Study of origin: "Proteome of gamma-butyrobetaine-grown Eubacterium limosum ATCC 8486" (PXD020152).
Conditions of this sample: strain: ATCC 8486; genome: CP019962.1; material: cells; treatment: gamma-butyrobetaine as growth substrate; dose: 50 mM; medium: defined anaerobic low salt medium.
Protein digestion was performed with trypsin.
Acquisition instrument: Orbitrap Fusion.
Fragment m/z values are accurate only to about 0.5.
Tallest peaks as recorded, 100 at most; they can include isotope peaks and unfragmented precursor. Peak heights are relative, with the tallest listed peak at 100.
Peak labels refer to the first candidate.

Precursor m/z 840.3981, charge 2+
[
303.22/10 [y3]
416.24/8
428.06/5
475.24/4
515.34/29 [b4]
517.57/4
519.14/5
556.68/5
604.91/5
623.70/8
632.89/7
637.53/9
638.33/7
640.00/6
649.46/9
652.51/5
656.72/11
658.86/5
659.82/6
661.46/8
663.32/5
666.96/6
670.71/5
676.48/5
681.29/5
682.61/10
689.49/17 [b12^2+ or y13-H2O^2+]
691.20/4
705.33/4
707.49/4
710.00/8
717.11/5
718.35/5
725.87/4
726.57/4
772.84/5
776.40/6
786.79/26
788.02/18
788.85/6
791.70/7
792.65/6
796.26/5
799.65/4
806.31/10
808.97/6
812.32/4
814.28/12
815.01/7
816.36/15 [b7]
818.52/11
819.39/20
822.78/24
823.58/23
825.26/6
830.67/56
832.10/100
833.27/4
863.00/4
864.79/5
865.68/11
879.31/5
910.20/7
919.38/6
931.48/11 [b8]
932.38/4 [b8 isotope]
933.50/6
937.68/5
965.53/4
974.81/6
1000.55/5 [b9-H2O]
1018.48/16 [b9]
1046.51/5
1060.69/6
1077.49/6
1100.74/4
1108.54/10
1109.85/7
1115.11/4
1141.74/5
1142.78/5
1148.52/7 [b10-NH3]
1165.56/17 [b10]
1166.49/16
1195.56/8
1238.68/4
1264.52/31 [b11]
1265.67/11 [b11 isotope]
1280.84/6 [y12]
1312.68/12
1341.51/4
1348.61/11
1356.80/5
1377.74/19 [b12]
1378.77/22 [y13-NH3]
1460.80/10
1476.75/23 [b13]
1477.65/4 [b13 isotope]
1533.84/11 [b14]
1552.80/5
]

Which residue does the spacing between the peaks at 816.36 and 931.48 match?
A gap of 115.12 fits aspartate (D), residue mass 115.03.

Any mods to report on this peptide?
No modification to report.

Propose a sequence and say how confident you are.
RQDDEGDDSFVIVGK (confidence 0.99)

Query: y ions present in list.
y3 and y12.